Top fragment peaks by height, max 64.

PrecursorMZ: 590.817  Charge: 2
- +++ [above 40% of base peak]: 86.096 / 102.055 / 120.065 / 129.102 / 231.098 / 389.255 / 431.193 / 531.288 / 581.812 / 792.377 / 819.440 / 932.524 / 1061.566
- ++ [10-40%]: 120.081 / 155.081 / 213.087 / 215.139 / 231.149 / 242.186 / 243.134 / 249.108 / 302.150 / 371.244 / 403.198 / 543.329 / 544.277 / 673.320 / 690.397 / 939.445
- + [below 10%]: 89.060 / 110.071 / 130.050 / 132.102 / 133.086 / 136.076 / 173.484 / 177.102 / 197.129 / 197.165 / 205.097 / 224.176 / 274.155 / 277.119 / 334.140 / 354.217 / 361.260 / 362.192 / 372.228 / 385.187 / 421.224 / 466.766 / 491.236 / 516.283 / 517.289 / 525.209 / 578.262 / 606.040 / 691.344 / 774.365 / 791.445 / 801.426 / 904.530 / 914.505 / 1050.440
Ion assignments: 120.065 (y1) | 249.108 (y2) | 362.192 (y3) | 491.236 (y4) | 792.377 (y7) | 939.445 (y8) | 242.186 (b2) | 389.255 (b3) | 543.329 (b5) | 690.397 (b6) | 819.440 (b7) | 932.524 (b8) | 466.766 (b8++) | 1061.566 (b9) | 531.288 (b9++) | 102.055 (y1-H2O) | 231.098 (y2-H2O) | 774.365 (y7-H2O) | 224.176 (b2-H2O) | 371.244 (b3-H2O) | 372.228 (b3-NH3) | 801.426 (b7-H2O) | 914.505 (b8-H2O) | 361.260 (a3) | 791.445 (a7) | 904.530 (a8) | 581.812 (precursor-H2O++) | 155.081 (internal PG) | 177.102 (internal GF-CO) | 205.097 (internal GF) | 215.139 (internal EI-CO) | 243.134 (internal EI) | 277.119 (internal FE) | 302.150 (internal FPG) | 334.140 (internal GFE) | 431.193 (internal PGFE) | 544.277 (internal PGFEI) | 673.320 (internal PGFEIE) | 86.096 (imm(L/I)) | 120.081 (imm(F))
Peptide candidates:
* KLFPGFEIET [99%]
Mods: none | Molecular formula: C57H85N11O16 | Matched intensity: 84% | Bonds covered: 7 of 9 | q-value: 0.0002 | Protein: Asparagine synthetase [glutamine-hydrolyzing] (ASNS, P08243) | Location: 221-230 | Species: Homo sapiens | Precursor neutral mass: 1179.619 Da

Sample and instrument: Taxon: Homo sapiens. Sample details: run type: fraction series; strain: SK-N-MC expressing HLA-A*02:01; material: cells; health: Ewing sarcoma; treatment: interferon gamma; dose: 100 IU/mL; time: 24 h; extract: HLA class I peptides (bb7.2 immunoprecipitation); fraction: 9. Data were acquired on peptides that had not been treated with a protease. Data were collected with HCD fragmentation on Orbitrap Fusion.